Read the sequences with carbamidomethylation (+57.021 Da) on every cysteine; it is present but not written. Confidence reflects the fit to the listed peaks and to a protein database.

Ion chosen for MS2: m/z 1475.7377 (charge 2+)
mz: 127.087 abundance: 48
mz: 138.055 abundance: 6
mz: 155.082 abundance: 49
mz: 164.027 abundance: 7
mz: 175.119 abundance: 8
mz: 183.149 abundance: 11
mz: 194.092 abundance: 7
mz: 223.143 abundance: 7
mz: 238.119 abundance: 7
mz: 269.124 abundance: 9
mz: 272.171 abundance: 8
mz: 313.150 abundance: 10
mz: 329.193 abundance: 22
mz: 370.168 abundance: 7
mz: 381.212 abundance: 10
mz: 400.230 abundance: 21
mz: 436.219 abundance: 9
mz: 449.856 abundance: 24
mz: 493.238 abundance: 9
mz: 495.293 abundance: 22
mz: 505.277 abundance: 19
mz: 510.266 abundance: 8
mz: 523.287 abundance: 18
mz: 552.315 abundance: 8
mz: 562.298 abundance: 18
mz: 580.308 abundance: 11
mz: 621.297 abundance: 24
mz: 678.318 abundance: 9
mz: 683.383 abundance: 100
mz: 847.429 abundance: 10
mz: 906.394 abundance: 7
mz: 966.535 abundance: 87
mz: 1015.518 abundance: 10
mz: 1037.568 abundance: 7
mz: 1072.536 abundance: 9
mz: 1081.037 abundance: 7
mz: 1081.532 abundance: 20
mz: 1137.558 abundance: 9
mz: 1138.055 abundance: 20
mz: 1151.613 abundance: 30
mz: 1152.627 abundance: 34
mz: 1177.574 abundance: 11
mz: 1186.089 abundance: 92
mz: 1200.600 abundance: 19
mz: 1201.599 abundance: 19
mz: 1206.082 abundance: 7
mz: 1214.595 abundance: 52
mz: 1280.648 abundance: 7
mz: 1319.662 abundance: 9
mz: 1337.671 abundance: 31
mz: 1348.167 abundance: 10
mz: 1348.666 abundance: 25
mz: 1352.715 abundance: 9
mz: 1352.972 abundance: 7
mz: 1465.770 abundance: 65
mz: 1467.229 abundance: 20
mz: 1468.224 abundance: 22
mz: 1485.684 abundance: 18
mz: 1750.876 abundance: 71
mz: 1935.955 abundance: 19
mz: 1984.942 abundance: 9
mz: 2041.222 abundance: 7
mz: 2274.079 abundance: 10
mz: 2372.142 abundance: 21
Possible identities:
* GPTGPIGPP[+15.9949]GPAGQP[+15.9949]GDKGEGGAP[+15.9949]GLP[+15.9949]GIAGPR 0.75
Neutral mass: 2949.461 Da
Peak labels:
  175.119 y1
  272.171 y2
  329.193 y3
  400.230 y4
  683.383 y7
  966.535 y10
  1037.568 y11
  1151.613 y13
  1280.648 y14
  1337.671 y15
  1465.770 y16
  1750.876 y19
  1935.955 y21
  1081.037 y24²⁺
  1137.558 y25²⁺
  1186.089 y26²⁺
  1214.595 y27²⁺
  1319.662 y29²⁺
  1348.167 y30²⁺
  155.082 b2
  313.150 b4
  523.287 b6
  580.308 b7
  847.429 b10
  1015.518 b12
  1072.536 b13
  1200.600 b14
  1485.684 b17
  1984.942 b23
  1177.574 y26-NH3²⁺
  1206.082 y27-NH3²⁺
  238.119 b3-H2O
  505.277 b6-H2O
  562.298 b7-H2O
  127.087 a2
  495.293 a6
  552.315 a7
  1467.229 p-NH3²⁺
  370.168 internal AGQP[+15.9949]
  381.212 internal IGPP[+15.9949]
  436.219 internal PP[+15.9949]GPA
  493.238 internal PP[+15.9949]GPAG
  1138.055 y25²⁺ iso1
  1152.627 y13 iso1
  1201.599 b14 iso1
  1348.666 y30²⁺ iso1

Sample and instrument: The sample derives from Homo sapiens. Sample conditions: material: Dupuytren's cord explant tissue; clinical group: Dupuytren's disease. Digestion: trypsin. The data come from Q Exactive.